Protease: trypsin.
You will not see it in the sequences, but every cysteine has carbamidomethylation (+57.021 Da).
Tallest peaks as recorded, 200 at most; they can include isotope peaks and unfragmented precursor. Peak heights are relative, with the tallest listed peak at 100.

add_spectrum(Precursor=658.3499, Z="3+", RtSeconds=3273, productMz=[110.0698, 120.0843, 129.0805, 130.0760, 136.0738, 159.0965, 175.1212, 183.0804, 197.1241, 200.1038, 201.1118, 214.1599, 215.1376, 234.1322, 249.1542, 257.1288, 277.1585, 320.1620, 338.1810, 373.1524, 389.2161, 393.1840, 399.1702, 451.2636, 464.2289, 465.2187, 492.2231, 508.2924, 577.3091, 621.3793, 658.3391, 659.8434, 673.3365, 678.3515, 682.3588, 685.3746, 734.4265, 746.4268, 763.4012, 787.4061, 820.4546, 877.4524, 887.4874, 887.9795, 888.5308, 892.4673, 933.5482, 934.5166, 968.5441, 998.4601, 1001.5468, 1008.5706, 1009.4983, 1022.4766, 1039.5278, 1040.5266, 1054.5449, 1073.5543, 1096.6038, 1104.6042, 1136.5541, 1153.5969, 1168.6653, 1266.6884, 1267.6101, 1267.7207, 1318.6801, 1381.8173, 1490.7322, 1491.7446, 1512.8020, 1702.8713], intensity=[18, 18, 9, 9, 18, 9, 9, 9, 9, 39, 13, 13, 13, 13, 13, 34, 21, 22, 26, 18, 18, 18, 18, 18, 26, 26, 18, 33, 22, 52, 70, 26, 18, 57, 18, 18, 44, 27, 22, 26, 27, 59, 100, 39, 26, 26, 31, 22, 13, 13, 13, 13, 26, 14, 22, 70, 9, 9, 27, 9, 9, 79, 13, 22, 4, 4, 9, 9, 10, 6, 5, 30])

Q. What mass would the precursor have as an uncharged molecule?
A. The value is 1972.028 Da, the product of (m/z − 1.00728) and 3.

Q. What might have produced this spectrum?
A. AQGLISHIIYAQTLAMDK - very strong

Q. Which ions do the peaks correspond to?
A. 110.0698 imm H | 136.0738 imm Y | 183.0804 b2-NH3 | 200.1038 b2 | 215.1376 internal TL | 257.1288 b3 | 277.1585 internal IY | 338.1810 internal ISH | 393.1840 y3 | 451.2636 internal LISH | 464.2289 y4 | 577.3091 y5 | 678.3515 y6 | 746.4268 b14-H2O(2+) | 820.4546 b8 | 877.4524 y8 | 887.4874 y16(2+) | 887.9795 y16(2+) iso1 | 933.5482 b9 | 1022.4766 y9-H2O | 1040.5266 y9 | 1096.6038 b10 | 1136.5541 y10-NH3 | 1153.5969 y10 | 1266.6884 y11 | 1490.7322 y13 | 1491.7446 y13 iso1

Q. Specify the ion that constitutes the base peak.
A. mz=887.4874; ion=y16(2+); description=the last 16 residues (GLISHIIYAQTLAMDK), charge 2+

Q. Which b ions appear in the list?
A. b2, b3, b8, b9 and b10.

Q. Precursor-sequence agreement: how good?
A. A theoretical m/z of 658.3557 puts the error at -8.8 ppm.